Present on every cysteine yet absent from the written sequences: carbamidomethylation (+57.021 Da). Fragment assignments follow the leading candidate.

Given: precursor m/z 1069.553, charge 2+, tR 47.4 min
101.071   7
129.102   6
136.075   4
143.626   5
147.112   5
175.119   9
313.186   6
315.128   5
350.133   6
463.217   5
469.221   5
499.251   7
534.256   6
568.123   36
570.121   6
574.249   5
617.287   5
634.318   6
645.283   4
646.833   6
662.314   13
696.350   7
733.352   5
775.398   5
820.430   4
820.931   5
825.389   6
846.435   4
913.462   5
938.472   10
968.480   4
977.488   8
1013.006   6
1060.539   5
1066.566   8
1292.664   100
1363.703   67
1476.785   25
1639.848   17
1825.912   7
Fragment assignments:
ion	m/z
y1 +R	175.119
y3 +YM	469.221
y5 +NI	696.350
y6 +E	825.389
y7 +I	938.472
y8 +K	1066.566
y10 +PE	1292.664
y10 2+	646.833
y11 +A	1363.703
y12 +I	1476.785
y13 +Y	1639.848
y13 2+	820.430
y15 +GE	1825.912
y15 2+	913.462
y16 2+ +Q	977.488
y17 2+ +A	1013.006
b3 +LAQ	313.186
b5 +GE	499.251
b6 +Y	662.314
b7 +I	775.398
b8 +A	846.435
y16-H2O 2+	968.480
b6-NH3	645.283
a6	634.318
precursor-H2O 2+	1060.539
internal QGE	315.128
internal GEY	350.133
internal GEYI	463.217
immonium Q	101.071
immonium Y	136.075
y13 2+ iso1	820.931
First choice: LAQGEYIAPEKIENIYMR
Match probability: 0.99
Mods: none | Molecular formula: C96H152N24O29S | Calculated monoisotopic mass: 2137.0878 Da | Matched intensity: 83% | Bond coverage: 13 of 17 | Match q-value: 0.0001 | Taxon: Homo sapiens | Residues whose order the peaks leave open: G4-E5, P9-E10, N14-I15, Y16-M17

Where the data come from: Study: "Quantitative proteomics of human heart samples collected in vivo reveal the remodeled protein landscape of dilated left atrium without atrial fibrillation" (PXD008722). Sample source (organism): Homo sapiens. The sample: material: right atrium biopsy; clinical group: mitral valve regurgitation; fraction: 10. The proteins underwent trypsin digestion. Acquisition details: instrument Q Exactive, fragmentation HCD.